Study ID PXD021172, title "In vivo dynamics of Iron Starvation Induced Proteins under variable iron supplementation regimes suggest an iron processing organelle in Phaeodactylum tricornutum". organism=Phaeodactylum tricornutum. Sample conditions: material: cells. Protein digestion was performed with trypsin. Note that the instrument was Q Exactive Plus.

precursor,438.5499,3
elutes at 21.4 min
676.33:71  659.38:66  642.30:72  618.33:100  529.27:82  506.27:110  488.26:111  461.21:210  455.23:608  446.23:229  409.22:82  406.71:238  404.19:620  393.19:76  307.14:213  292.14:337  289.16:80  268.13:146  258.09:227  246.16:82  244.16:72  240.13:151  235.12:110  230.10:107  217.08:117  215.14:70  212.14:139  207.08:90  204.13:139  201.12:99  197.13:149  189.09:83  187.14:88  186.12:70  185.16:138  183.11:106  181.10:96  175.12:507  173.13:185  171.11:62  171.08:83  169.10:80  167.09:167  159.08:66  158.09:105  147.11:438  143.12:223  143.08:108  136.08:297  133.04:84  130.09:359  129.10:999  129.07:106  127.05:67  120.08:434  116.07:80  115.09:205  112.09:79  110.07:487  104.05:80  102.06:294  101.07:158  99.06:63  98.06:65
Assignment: M[Oxidation]SGLPH[Carbamidomethyl]TIPC[Carbamidomethyl]K [strong]
Modified residues: oxidation on M1, carbamidomethylation on H6 and carbamidomethylation on C10 | Cleavages seen: 6 of 10 | Species: Phaeodactylum tricornutum | Observed mass: 1312.628 Da | Order taken from the database: M1-L4, T7-I8
Peak annotations: y1-H2O+ 129.10 | y3+ 404.19 | y7++ 455.23 | Imm-H 110.07 | y1+ 147.11 | y1-NH3+ 130.09 | y6++ 406.71 | y7-H2O++ 446.23 | y2+ 307.14 | internal LPH[Carbamidomethyl]T 506.27 | y5+ 618.33 | a2+ 207.08 | Imm-C(cam) 133.04 | b2-CH4SO+ 171.08 | internal H[Carbamidomethyl]TI 409.22 | Imm-M 104.05 | internal PH[Carbamidomethyl]T 393.19